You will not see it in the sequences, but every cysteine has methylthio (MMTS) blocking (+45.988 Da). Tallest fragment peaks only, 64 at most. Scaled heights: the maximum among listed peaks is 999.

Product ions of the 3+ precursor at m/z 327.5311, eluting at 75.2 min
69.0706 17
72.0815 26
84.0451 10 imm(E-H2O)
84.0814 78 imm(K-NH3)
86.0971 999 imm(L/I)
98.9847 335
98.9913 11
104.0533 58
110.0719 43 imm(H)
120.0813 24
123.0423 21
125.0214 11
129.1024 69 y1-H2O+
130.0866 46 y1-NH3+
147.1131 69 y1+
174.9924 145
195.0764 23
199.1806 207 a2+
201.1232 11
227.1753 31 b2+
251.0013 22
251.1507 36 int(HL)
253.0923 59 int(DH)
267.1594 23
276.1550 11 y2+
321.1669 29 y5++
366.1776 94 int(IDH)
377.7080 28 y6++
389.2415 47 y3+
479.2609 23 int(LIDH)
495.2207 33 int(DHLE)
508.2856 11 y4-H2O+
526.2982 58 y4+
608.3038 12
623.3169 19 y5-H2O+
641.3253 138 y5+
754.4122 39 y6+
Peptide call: LLIDHLEK, 99%
PTMs: none
Formula: C45H77N11O13
Neutral mass: 979.571 Da
Order taken from the database: none

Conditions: Sample: Saccharomyces cerevisiae. The sample: material: whole cell lysate, affinity pulldown eluate; medium: YPD; time: mid-exponential phase. Proteins were proteolysed with trypsin. Acquisition instrument: Q Exactive.